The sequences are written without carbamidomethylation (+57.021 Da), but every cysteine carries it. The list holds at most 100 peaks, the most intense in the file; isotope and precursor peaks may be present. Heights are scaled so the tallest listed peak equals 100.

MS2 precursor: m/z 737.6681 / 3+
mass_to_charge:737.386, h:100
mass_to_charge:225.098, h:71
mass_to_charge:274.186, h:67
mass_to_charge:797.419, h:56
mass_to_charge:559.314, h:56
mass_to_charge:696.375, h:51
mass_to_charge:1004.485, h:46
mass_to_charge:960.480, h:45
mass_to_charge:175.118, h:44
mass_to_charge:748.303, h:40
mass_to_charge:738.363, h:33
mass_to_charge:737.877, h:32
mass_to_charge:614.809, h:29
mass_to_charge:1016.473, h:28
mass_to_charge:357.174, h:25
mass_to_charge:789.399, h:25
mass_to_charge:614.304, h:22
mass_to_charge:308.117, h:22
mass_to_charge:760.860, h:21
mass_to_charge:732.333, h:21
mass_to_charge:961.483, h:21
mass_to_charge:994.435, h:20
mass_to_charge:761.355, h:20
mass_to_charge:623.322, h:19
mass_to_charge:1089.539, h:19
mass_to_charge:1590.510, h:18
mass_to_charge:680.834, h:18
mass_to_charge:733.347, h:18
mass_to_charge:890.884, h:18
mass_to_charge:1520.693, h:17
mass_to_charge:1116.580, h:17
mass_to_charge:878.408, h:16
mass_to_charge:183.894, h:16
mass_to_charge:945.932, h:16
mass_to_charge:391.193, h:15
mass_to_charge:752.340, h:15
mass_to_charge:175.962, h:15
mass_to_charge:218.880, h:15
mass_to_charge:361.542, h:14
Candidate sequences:
* HSMTSFGPYNEYTHGVEVR (confident)
PTMs: none
Formula: C97H139N27O31S
Precursor error: -1.2 ppm
Matched intensity: 49%
Backbone bonds with an ion: 10 of 18
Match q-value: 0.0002
From protein: Acetoacetate decarboxylase (ASPBRDRAFT_666359, A0A1L9U340)
Residues: 67-85
Protein's organism: Aspergillus brasiliensis
Observed mass: 2209.982 Da
Order not fixed by the main ion series: H1-S2, M3-F6, P8-N10, G15-E17
Assignments: 175.12 y1 | 225.10 b2 | 274.19 y2 | 559.31 y5 | 696.38 y6 | 732.33 y12 2+ | 748.30 b7 | 752.34 y13-NH3 2+ | 760.86 y13 2+ | 761.36 y13 2+ isotope | 797.42 y7 | 960.48 y8 | 961.48 y8 isotope | 1089.54 y9 | 1520.69 y13

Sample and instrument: Biological source: Aspergillus brasiliensis CBS 101740. Recorded for this sample: strain: CBS 101740; material: conidia; treatment: untreated control; dose: 0 J/cm2. Digestion of the proteins employed trypsin. Mass spectrometer: Q Exactive HF.